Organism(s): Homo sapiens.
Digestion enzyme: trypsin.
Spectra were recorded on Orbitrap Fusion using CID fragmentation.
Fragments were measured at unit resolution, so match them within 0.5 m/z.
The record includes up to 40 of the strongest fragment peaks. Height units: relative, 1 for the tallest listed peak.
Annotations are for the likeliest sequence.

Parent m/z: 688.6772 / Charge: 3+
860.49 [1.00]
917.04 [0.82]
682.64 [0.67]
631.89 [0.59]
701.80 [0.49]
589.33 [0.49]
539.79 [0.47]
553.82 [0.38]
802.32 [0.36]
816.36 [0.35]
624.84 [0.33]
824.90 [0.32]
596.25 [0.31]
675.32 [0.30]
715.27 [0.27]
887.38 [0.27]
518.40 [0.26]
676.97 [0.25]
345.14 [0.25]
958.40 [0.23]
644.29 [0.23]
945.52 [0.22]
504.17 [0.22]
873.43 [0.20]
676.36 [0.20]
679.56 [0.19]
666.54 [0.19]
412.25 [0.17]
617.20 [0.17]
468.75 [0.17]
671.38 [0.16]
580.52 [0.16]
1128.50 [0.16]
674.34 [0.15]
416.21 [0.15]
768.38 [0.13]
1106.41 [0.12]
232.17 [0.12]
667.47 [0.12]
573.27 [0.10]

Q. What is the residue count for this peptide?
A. 19 amino acid residues.

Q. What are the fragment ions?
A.
y2 +GR	232.17
y3 +L	345.14
y4 +A	416.21
y6 +DL	644.29
y7 +A	715.27
y8 +T	816.36
y9 +A	887.38
y10 +A	958.40
b3 +(tmt)-C(cam)GG	504.17
b4 +L	617.20
b9	1106.41
b9^2	553.82
b10^2 +A	589.33
b11^2 +A	624.84
b12^2 +T	675.32
b14^2 +AD	768.38
b15^2 +L	824.90
b16^2 +A	860.49
b17^2 +L	917.04
b18^2 +G	945.52
b13-18^2	701.80
precursor-18^3	682.64

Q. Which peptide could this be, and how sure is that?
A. (tmt)-C(cam)GGLSC(cam)NGAAATADLALGR (near certain, 99%)

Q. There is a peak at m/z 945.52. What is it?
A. m/z 945.52, ion b18^2, the first 18 residues (CGGLSCNGAAATADLALG), charge 2+.

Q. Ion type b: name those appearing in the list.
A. b3, b4, b9, b10, b11, b12, b14, b15, b16, b17 and b18.

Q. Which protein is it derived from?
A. Laminin subunit beta-2 (LAMB2, P55268), residues 1437 to 1455.

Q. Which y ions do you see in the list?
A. y2, y3, y4, y6, y7, y8, y9 and y10.